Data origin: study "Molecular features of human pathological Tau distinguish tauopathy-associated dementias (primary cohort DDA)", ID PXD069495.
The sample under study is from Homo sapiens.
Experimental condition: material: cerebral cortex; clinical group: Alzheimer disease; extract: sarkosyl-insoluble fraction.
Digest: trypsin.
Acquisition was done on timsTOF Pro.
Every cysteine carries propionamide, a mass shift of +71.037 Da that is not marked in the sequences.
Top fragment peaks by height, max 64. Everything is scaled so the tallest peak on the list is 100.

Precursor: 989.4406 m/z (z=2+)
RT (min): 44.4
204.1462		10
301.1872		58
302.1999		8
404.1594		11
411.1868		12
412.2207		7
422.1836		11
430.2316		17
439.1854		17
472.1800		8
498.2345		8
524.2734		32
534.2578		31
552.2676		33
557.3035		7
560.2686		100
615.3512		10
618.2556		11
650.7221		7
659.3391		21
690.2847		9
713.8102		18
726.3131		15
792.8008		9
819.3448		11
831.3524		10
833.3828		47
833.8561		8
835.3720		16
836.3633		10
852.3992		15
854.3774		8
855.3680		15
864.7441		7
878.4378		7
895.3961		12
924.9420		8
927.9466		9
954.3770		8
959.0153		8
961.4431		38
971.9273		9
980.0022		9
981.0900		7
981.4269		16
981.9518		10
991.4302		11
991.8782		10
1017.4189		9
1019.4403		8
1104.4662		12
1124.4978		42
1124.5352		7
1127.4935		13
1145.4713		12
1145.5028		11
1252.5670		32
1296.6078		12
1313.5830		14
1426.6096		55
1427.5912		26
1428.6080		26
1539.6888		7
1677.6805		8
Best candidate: no confident match